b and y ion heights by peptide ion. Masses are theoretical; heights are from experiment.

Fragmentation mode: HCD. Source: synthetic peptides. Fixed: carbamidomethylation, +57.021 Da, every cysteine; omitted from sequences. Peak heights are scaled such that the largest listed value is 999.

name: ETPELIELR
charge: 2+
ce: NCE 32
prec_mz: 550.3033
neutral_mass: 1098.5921
productMz: [175.119,231.098,288.203,417.246,435.258,485.782,530.330,643.414,772.456,869.509]
RelativeIntensity: [60,70,200,230,999,20,320,509,280,430]
ion: ["y1","b2","y2","y3","y7(2+)","y8(2+)","y4","y5","y6","y7"]

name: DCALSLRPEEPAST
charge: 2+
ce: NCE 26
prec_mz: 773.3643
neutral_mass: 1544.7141
productMz: [120.066,207.098,276.065,347.102,375.187,460.186,504.230,547.218,586.274,634.801,670.319,713.835,730.325,816.403,886.427,999.511,1042.499,1086.543,1171.541,1199.627,1270.664,1339.631]
RelativeIntensity: [70,360,370,889,999,250,70,130,110,120,270,230,340,629,310,230,130,619,939,220,150,240]
ion: ["y1","y2","b2","b3","y4","b4","y5","b5","b10(2+)","b11(2+)","b12(2+)","b13(2+)","y7","b7","y8","y9","b9","y10","b10","y11","y12","b12"]

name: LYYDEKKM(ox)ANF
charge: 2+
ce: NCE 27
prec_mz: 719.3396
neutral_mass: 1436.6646
productMz: [166.086,277.155,280.129,351.166,440.218,442.221,499.734,555.245,579.779,581.266,626.297,636.800,662.798,684.288,754.392,812.383,883.434,940.477,998.461,1087.513,1158.550,1161.525,1324.588]
RelativeIntensity: [40,859,130,30,80,60,80,90,80,999,190,320,549,60,150,40,210,60,390,80,130,699,70]
ion: ["y1","b2","y2","y3","b3","y7(2+)","y8(2+)","b4","b9(2+)","y9(2+)","y5","b10(2+)","y10(2+)","b5","y6","b6","y7","b7","y8","b8","b9","y9","y10"]

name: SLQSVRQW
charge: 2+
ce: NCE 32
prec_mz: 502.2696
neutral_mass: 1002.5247
productMz: [201.123,205.097,329.182,489.257,588.325,675.357,803.416]
RelativeIntensity: [330,330,60,200,160,839,999]
ion: ["b2","y1","b3","y3","y4","y5","y6"]

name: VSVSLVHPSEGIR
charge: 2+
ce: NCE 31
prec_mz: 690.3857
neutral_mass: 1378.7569
productMz: [175.119,187.108,286.176,345.224,373.208,398.209,447.743,486.292,504.285,547.801,561.299,585.361,597.336,640.852,658.352,722.420,795.411,894.479,1007.563,1094.595,1193.664]
RelativeIntensity: [143,114,29,86,86,114,29,143,57,228,57,29,114,143,999,114,828,371,114,200,57]
ion: ["y1","b2","b3","y3","b4","y7(2+)","y8(2+)","b5","y9(2+)","y10(2+)","y5","b6","y11(2+)","y12(2+)","y6","b7","y7","y8","y9","y10","y11"]

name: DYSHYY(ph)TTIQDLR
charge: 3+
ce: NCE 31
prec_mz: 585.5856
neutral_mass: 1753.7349
productMz: [175.119,288.203,322.690,403.230,503.188,531.289,644.373,666.252,745.420,909.281,1010.329,1111.377]
RelativeIntensity: [210,829,40,240,60,999,290,210,160,160,60,120]
ion: ["y1","y2","y5(2+)","y3","b4","y4","y5","b5","y6","b6","b7","b8"]